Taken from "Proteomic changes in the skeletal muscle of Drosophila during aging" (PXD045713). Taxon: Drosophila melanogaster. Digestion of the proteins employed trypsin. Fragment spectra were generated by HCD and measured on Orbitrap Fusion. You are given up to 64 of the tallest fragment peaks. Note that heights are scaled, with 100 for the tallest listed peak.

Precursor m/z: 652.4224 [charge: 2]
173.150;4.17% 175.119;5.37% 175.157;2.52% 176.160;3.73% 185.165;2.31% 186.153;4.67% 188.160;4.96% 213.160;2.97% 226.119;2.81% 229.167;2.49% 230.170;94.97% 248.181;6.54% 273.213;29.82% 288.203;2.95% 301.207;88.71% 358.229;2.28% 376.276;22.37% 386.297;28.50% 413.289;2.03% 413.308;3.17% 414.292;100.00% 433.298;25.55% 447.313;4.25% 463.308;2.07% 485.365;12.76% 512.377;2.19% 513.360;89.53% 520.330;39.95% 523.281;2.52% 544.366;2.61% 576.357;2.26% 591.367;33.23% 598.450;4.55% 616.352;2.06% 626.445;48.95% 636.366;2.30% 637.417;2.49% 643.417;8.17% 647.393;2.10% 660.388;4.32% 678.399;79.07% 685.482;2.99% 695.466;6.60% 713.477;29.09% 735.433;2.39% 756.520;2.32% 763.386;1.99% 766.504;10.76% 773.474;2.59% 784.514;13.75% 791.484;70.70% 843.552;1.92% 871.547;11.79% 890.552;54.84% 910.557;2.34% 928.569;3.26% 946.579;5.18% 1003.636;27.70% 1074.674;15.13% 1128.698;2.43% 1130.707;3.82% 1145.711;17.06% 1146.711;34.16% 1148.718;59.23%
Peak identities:
ion	m/z
y1	376.276
y2	433.298
y3	520.330
y4	591.367
y5	678.399
y6	791.484
y7	890.552
y8	1003.636
b1	301.207
b2	414.292
b3	513.360
b4	626.445
b5	713.477
b6	784.514
b7	871.547
b8	928.569
y5-18	660.388
y6-18	773.474
b5-18	695.466
b6-18	766.504
b8-18	910.557
a1	273.213
a2	386.297
a3	485.365
a4	598.450
a5	685.482
a6	756.520
a7	843.552
precursor-18^2+	643.417
int. IV-28	185.165
int. IV	213.160
cleaved tag	230.170
Suggested sequence: (+229.16)-AIVLSASGK(+229.16) 99%
Modifications: a TMT 6/10/11-plex tag on the N-terminus and a TMT 6/10/11-plex tag on K9 | Molecular formula: C53[13C]8H108N12[15N]2O16 | Calculated mass: 1302.8277 Da | Error: +2.0 ppm | Matched intensity: 82% | Bonds covered: 8 of 8 | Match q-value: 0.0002 | Source protein: Delta(3,5)-Delta(2,4)-dienoyl-CoA isomerase, mitochondrial (Dmel\CG9577, Q9W5W8)